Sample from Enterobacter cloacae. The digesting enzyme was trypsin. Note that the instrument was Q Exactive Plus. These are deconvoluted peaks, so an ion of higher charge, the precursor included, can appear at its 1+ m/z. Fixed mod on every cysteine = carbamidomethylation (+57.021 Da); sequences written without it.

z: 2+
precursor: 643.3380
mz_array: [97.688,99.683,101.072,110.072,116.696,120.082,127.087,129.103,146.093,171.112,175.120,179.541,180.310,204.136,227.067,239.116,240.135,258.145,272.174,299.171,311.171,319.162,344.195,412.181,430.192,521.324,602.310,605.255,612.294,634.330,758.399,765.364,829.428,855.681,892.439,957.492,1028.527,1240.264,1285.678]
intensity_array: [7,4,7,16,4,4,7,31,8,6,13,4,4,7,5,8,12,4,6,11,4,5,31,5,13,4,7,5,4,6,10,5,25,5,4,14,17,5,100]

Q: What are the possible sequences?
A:
1) EKAQAGVACVPR, probability 99%

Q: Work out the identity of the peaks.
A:
* 1285.678 = precursor
* 829.428 = y8
* 1028.527 = y10
* 957.492 = y9
* 175.120 = y1
* 240.135 = b2-H2O
* 299.171 = int AGVA
* 758.399 = y7
* 101.072 = imm(Q)
* 602.310 = y5
* 272.174 = y2
* 634.330 = precursor-H2O²⁺
* 311.171 = b3-H2O
* 258.145 = b2

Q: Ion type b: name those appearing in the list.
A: b2.